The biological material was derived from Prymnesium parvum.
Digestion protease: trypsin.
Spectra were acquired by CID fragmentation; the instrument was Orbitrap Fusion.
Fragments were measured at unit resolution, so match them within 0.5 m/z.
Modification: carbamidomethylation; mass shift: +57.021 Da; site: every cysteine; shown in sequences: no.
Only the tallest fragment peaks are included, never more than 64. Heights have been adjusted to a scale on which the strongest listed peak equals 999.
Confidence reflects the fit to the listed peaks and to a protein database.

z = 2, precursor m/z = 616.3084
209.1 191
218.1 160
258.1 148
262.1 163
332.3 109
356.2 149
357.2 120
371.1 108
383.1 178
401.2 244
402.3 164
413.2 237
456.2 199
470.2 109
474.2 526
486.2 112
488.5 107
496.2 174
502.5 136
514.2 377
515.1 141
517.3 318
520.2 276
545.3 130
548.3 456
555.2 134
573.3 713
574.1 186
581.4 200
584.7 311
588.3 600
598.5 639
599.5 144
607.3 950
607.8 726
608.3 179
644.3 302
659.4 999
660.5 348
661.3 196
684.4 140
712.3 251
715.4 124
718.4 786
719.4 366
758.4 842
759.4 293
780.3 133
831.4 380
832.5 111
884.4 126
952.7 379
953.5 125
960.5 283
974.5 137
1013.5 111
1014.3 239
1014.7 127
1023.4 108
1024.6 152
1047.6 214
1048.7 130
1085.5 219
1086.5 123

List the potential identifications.
- AADSEVAADAIAK (secure, 99%)

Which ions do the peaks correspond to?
{"218.1": "y2 +AK", "402.3": "y4 +AI", "517.3": "y5 +D", "588.3": "y6 +A", "659.4": "y7 +A", "758.4": "y8 +V", "974.5": "y10 +SE", "258.1": "b3 +AAD", "474.2": "b5 +SE", "573.3": "b6 +V", "644.3": "b7 +A", "715.4": "b8 +A", "1014.3": "b11 +DAI", "1085.5": "b12 +A", "456.2": "b5-18", "555.2": "b6-18", "545.3": "y11(2+) or a6", "607.3": "precursor-18(2+)", "574.1": "b6 isotope", "660.5": "y7 isotope", "759.4": "y8 isotope", "1086.5": "b12 isotope"}

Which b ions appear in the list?
b3, b5, b6, b7, b8, b11 and b12.